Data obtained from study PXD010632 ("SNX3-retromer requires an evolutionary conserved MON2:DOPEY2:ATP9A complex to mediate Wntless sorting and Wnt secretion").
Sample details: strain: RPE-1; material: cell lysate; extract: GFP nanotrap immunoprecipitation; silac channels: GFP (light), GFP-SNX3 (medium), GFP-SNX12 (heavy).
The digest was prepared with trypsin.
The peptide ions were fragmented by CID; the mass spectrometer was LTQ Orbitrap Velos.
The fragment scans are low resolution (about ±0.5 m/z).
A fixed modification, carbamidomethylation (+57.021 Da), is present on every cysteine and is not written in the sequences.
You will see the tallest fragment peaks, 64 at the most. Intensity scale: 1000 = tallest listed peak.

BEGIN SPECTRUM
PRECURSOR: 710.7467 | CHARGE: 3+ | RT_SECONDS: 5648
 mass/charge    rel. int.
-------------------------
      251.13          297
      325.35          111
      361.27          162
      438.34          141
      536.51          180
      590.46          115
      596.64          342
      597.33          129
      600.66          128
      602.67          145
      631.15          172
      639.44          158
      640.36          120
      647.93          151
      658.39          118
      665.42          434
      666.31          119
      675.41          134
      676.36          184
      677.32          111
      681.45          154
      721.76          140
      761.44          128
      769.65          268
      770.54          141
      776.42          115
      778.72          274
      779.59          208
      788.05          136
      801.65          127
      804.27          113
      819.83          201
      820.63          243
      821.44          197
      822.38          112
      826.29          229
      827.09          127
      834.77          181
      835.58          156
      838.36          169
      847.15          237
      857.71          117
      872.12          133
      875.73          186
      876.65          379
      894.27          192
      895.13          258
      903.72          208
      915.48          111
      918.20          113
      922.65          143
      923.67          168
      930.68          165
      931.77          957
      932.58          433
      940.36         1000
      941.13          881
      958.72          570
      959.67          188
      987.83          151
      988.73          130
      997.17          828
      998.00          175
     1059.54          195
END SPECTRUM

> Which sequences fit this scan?
HLQLAIR[+10.0083]NDEELNK[+8.0142]LLGK[+8.0142] (prob. 99%)

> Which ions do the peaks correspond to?
940.36	y16++
997.17	y17++
665.42	b11++
876.65	y15++
251.13	b2
847.15	b14++
903.72	b15++
1059.54	y9
676.36	b6
536.51	b9++
930.68	y8
438.34	y4
721.76	b12++
801.65	y7
658.39	b6-H2O
325.35	y3